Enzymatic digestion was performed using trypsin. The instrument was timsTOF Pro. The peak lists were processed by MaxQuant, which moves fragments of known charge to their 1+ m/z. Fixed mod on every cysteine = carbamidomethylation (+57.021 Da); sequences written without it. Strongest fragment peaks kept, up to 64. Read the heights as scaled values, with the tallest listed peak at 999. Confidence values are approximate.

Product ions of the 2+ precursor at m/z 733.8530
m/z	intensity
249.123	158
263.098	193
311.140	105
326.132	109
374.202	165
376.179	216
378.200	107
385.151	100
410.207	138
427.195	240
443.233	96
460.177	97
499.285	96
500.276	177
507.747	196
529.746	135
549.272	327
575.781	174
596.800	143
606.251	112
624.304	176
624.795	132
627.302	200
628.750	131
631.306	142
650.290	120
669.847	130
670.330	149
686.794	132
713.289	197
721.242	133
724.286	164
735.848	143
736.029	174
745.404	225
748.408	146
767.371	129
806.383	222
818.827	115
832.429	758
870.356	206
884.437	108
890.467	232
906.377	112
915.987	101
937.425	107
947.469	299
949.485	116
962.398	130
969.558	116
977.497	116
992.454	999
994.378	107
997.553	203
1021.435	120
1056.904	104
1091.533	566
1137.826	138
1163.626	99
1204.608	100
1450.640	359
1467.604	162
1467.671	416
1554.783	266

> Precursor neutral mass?
1465.691 Da = 2 × (m/z − 1.00728).

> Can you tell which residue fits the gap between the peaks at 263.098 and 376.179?
The gap amounts to 113.081; the matching residue is leucine or isoleucine (L/I) at residue mass 113.084.

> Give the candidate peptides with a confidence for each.
FDIVCSPVWTSR
How sure: 99%
Other possibilities: none found

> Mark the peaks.
- 992.454: y_8
- 832.429: y_7
- 1091.533: y_9
- 549.272: y_4
- 745.404: y_6
- 376.179: b_3
- 263.098: b_2
- 631.306: y_5-NH3
- 1204.608: y_10